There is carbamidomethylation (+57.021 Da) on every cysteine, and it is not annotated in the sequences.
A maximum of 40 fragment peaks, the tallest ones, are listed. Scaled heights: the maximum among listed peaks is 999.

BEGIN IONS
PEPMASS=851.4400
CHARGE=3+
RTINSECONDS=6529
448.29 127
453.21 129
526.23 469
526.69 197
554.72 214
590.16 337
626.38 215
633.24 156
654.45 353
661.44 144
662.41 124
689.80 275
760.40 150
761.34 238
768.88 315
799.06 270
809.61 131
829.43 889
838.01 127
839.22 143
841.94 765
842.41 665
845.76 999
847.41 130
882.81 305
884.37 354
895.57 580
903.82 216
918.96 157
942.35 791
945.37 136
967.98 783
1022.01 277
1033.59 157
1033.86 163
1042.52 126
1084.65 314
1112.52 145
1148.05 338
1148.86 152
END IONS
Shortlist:
1. SAVQTMEVVAASAGAAGRPESAPAAPR - 99%
Modified residues: none
Molecular formula: C106H178N34O37S
Precursor mass error: +6.6 ppm
Intensity explained: 51%
Bonds covered: 11 of 26
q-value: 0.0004
Protein's organism: Desulfococcus multivorans
Precursor neutral mass: 2551.298 Da
Residues the ladder does not order: S1-A2, Q4-T5, A11-A13, G14-A16, G17-R18, P19-E20, S21-R27
Peak annotations:
m/z 895.57: y9
m/z 448.29: y9++
m/z 554.72: y11++ +GR
m/z 654.45: y14++ +GAA
m/z 768.88: y17++ +ASA
m/z 903.82: y20++ +VVA
m/z 967.98: y21++ +E
m/z 1033.86: y22++ +M
m/z 1148.05: y24++ +QT
m/z 799.06: y25+++ +V
m/z 945.37: b9
m/z 829.43: b18++
m/z 942.35: b20++ +PE
m/z 689.80: y15++ or y22+++
m/z 845.76: prec-H2O+++

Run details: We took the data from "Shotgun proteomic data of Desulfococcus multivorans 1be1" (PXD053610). The sample derives from Desulfococcus multivorans DSM 2059. Conditions of this sample: strain: 1be1 (DSM 2059); material: cells; extract: whole-cell lysate, tryptic digest (soluble proteins, shotgun). Proteins were proteolysed with trypsin. Spectra from Bruker Daltonics amaZon series. Fragment m/z values are accurate only to about 0.5.